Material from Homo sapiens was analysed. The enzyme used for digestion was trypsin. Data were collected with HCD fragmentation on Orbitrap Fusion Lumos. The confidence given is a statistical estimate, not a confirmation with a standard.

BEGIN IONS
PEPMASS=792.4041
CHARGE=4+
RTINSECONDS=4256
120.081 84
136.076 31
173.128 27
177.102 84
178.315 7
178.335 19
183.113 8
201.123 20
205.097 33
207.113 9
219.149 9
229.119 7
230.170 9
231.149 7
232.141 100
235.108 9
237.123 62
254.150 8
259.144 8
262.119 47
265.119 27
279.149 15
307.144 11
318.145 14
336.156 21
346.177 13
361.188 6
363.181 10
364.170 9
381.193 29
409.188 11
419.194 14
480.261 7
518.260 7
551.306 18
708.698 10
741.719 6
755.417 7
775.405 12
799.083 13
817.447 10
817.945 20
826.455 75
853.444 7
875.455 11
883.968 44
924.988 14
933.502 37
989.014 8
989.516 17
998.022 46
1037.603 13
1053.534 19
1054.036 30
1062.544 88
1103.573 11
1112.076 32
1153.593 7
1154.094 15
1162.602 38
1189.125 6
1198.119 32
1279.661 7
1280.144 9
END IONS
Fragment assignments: y2 +GR 232.141; y7 1037.603; y11²⁺ 755.417; y13²⁺ +AA 826.455; y13³⁺ 551.306; y14²⁺ +D 883.968; y15²⁺ +V 933.502; y16²⁺ +E 998.022; y17²⁺ +E 1062.544; y17³⁺ 708.698; y18²⁺ +V 1112.076; y18³⁺ 741.719; y19²⁺ +T 1162.602; y19³⁺ 775.405; y20²⁺ +A 1198.119; y20³⁺ 799.083; y21²⁺ +Y 1279.661; y21³⁺ 853.444; b2 +GF 205.097; b3 +G 262.119; b4 +F 409.188; y13-H2O²⁺ 817.447; y13-NH3²⁺ 817.945; y14-NH3²⁺ 875.455; y15-NH3²⁺ 924.988; y16-H2O²⁺ 989.014; y16-NH3²⁺ 989.516; y17-H2O²⁺ 1053.534; y17-NH3²⁺ 1054.036; y18-NH3²⁺ 1103.573; y19-H2O²⁺ 1153.593; y19-NH3²⁺ 1154.094; y20-H2O²⁺ 1189.125; a2 177.102; a4 381.193; internal-VT-CO 173.128; internal-VT-H2O 183.113; internal-VT 201.123; internal-YA-CO 207.113; internal-VE 229.119; internal-YA 235.108; internal-TY-CO 237.123; internal-TY 265.119; internal-TYA-H2O 318.145; internal-TYA 336.156; Imm-F 120.081; Imm-Y 136.076; whole tag 230.170
Top hit: GFGFVTYATVEEVDAAMNARPHK(tmt)VDGR - 0.99
Modified residues: a TMT 6/10/11-plex tag on K23
Molecular formula: C137[13C]4H217N38[15N]O42S
Theoretical neutral mass: 3165.5869 Da
Error: +0.1 ppm
Bonds covered: 15 of 26
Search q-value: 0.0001
Neutral mass: 3165.587 Da
Stretches of unproven order: G1-F2, V5-T6, M17-R20, P21-D25, G26-R27